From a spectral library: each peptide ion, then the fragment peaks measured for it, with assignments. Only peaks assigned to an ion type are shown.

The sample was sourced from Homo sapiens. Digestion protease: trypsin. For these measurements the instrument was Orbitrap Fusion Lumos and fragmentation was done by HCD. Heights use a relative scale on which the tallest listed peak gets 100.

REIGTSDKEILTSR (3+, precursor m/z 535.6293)
<pre>
159.077 | 10 "int GT"
175.119 | 34 "y1"
187.146 | 100 "int LT-CO"
215.140 | 32 "int LT"
262.151 | 12 "y2"
363.199 | 26 "y3"
456.260 | 12 "b4"
476.286 | 76 "y4"
499.756 | 48 "b9-H2O++"
508.757 | 44 "b9++"
557.312 | 12 "b5"
589.375 | 81 "y5"
616.348 | 15 "a6"
644.339 | 24 "b6"
700.401 | 10 "y6-H2O"
718.417 | 95 "y6"
759.366 | 88 "b7"
887.465 | 27 "b8"
</pre>
Match confidence: very strong, 99%

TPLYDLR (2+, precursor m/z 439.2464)
<pre>
136.077 | 12 "imm. Y"
158.093 | 4 "y1-NH3"
171.114 | 18 "a2"
175.120 | 21 "y1"
183.151 | 28 "int PL-CO"
199.110 | 10 "b2"
201.125 | 3 "int DL-CO"
211.146 | 11 "int PL"
229.120 | 7 "int DL"
271.178 | 7 "y2-NH3"
288.205 | 100 "y2"
294.183 | 4 "b3-H2O"
386.208 | 3 "y3-NH3"
388.722 | 13 "y6++"
392.183 | 7 "int LYD"
403.234 | 10 "y3"
489.239 | 9 "int PLYD"
566.298 | 53 "y4"
679.383 | 95 "y5"
776.439 | 16 "y6"
</pre>
Match confidence: very strong, 99%

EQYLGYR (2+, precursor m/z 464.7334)
<pre>
136.077 | 69 "imm. Y"
158.093 | 11 "y1-NH3"
175.121 | 37 "y1"
240.100 | 35 "b2-H2O"
258.109 | 13 "b2"
395.207 | 100 "y3"
508.293 | 57 "y4"
671.356 | 89 "y5"
</pre>
Match confidence: very strong, 98%

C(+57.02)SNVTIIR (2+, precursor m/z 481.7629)
<pre>
133.044 | 43 "a1"
158.094 | 13 "y1-NH3"
175.120 | 79 "y1"
220.077 | 33 "a2"
248.072 | 21 "b2"
271.178 | 27 "y2-NH3"
288.205 | 49 "y2"
362.114 | 24 "b3"
401.290 | 32 "y3"
502.339 | 100 "y4"
601.408 | 49 "y5"
715.453 | 97 "y6"
802.485 | 54 "y7"
</pre>
Match confidence: very strong, 99%

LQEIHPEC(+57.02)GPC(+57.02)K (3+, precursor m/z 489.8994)
<pre>
110.072 | 23 "imm. H"
129.103 | 36 "y1-H2O"
130.087 | 12 "y1-NH3"
147.113 | 17 "y1"
223.156 | 8 "int IH-CO"
225.125 | 7 "b2-NH3"
251.152 | 14 "int IH"
362.183 | 8 "int EIH-H2O"
380.196 | 11 "int EIH"
404.201 | 9 "y3"
424.174 | 10 "y7++"
461.222 | 12 "y4"
492.707 | 18 "y8++"
621.252 | 12 "y5"
669.289 | 22 "y11-NH3++"
750.292 | 11 "y6"
847.353 | 100 "y7"
984.412 | 10 "y8"
</pre>
Match confidence: very strong, 99%

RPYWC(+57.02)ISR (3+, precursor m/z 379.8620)
<pre>
133.044 | 14 "imm. C(cam)"
136.077 | 51 "imm. Y"
158.094 | 20 "y1-NH3"
159.093 | 100 "imm. W"
175.120 | 85 "y1"
237.136 | 12 "b2-NH3"
245.127 | 24 "y2-NH3"
254.163 | 67 "b2"
262.153 | 57 "y2"
375.239 | 64 "y3"
389.234 | 23 "a3"
399.217 | 23 "b3-H2O"
417.229 | 66 "b3"
535.270 | 74 "y4"
575.313 | 28 "a4"
603.311 | 15 "b4"
721.350 | 12 "y5"
</pre>
Match confidence: very strong, 99%